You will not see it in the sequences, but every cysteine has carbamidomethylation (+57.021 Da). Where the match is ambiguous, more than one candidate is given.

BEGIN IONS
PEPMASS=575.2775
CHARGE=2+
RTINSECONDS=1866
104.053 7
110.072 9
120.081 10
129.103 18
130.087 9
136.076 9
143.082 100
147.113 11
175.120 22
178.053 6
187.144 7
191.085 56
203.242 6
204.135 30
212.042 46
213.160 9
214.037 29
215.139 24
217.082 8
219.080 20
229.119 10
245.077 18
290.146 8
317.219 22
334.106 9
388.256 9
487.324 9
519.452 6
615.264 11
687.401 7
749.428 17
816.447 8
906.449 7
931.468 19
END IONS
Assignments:
- 104.053: imm M
- 129.103: y1-H2O+
- 130.087: y1-NH3+
- 147.113: y1+
- 191.085: a2+
- 204.135: y2+
- 219.080: b2+
- 317.219: y3+
- 334.106: b3+
- 388.256: y4+
- 487.324: y5+
- 687.401: y7+
- 816.447: y8+
- 931.468: y9+
Peptide call: SMDEAEVAIGK [0.99]
Modified residues: none
Formula: C47H80N12O19S
Precursor mass error: +1.8 ppm
Share of listed intensity explained: 39%
Cleavages seen: 8 of 10
Measured neutral mass: 1148.540 Da
Residues the ladder does not order: S1-M2, A5-E6

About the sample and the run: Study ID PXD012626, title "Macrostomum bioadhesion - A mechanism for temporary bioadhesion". The sample material stems from Macrostomum lignano. Sample conditions: strain: DV1; material: tail tissue; extract: deglycosylated. For digestion, trypsin was used. MS/MS on Q Exactive, fragmentation by HCD.